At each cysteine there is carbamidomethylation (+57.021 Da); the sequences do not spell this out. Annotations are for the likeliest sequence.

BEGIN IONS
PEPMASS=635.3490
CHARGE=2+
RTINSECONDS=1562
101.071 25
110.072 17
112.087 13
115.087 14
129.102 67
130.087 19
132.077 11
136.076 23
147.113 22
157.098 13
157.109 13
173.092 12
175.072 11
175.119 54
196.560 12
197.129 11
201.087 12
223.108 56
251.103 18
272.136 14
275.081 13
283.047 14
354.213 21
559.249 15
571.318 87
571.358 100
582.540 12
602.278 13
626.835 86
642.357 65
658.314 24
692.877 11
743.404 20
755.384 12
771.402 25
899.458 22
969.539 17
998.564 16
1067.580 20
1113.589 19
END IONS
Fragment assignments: 175.119 [y1] | 998.564 [y9] | 1113.589 [y10] | 272.136 [b2] | 559.249 [b5] | 658.314 [b6] | 771.402 [b7] | 899.458 [b8] | 157.109 [y1-H2O] | 354.213 [y3-NH3] | 743.404 [a7] | 626.835 [prec-NH3^2+] | 101.071 [Q immonium] | 112.087 [R-NH3 immonium]
Leading candidate: RDSAEVIQPVR
Confidence: almost certain, 99%
Could also be: n/a
Chemical formula: C53H92N18O18; Monoisotopic mass: 1268.6837 Da; Precursor error: -0.2 ppm; Bond coverage: 7 of 10; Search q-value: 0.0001; Source protein: Ketimine reductase mu-crystallin (CRYM, A0A671WTW6); Location: 36-46; Residues the ladder does not order: S3-E5, P9-V10

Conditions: Source species: Sparus aurata. Proteolysis was carried out with trypsin. Instrument for these spectra: Q Exactive.